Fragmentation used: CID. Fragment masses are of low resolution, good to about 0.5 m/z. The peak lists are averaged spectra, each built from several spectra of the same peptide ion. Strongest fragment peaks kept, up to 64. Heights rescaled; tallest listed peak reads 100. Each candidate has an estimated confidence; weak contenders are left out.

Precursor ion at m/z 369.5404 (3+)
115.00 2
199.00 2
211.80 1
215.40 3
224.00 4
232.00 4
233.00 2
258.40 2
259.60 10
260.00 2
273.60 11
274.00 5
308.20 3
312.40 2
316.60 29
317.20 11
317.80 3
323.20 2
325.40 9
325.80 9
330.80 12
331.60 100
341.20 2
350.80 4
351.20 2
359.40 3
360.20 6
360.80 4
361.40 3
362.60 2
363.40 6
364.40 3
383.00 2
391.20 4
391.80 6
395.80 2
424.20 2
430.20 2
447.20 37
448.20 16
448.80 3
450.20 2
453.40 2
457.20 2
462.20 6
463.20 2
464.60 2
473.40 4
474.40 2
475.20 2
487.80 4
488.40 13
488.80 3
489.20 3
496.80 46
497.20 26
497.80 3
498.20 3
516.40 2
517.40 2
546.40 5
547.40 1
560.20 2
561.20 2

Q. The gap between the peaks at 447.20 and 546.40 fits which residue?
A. Spacing 99.20 -> valine (V), residue mass 99.07.

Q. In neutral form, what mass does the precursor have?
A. Evaluating 3 × (m/z − 1.00728) gives 1105.599 Da.

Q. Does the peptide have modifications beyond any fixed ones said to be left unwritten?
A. No, nothing to report.

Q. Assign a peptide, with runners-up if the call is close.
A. GGPLHVVSQGR, near certain

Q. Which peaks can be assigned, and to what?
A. b(2) at 115.00, y(5)++ at 273.60, b(4) at 325.40, b(7)++ at 330.80, y(9)+++ at 331.60, y(3) at 360.20, y(4) at 447.20, b(5) at 462.20, b(5) isotope at 463.20, y(9)++ at 496.80, y(5) at 546.40, y(5) isotope at 547.40, b(6) at 561.20